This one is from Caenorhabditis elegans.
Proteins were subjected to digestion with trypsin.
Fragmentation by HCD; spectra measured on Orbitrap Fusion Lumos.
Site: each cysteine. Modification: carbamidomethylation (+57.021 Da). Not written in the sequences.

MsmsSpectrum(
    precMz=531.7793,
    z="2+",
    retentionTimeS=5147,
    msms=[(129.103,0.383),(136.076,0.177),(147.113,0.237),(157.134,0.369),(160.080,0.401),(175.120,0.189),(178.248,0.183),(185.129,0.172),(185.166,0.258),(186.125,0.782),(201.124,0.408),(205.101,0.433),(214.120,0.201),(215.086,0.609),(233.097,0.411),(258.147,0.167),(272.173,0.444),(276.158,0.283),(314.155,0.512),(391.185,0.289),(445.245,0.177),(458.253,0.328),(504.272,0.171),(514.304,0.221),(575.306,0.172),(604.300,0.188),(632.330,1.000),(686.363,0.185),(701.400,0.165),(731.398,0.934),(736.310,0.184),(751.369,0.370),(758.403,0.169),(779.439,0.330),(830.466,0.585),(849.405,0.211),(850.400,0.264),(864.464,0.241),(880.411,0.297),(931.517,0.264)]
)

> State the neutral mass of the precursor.
By the relation M = (m/z − 1.00728) × 2, M is 1061.544 Da.

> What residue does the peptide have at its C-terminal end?
K, that is, lysine.

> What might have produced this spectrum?
MTVVGALDEK
Confidence: secure, 99%

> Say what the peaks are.
129.103 = y1-H2O; 147.113 = y1; 157.134 = int AL-CO; 185.129 = int AL; 201.124 = int TV; 205.101 = a2; 215.086 = b2-H2O; 233.097 = b2; 258.147 = y2-H2O; 276.158 = y2; 314.155 = b3-H2O; 391.185 = y3; 504.272 = y4; 575.306 = y5; 632.330 = y6; 731.398 = y7; 830.466 = y8; 931.517 = y9

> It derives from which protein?
RNA-binding protein RO60 (rop-1, Q27274), residues 394 to 403.

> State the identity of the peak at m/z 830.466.
The ion observed at m/z 830.466 is y8. It represents the last 8 residues (VVGALDEK), charge 1+.

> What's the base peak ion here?
m/z 632.330, ion y6, the last 6 residues (GALDEK), charge 1+.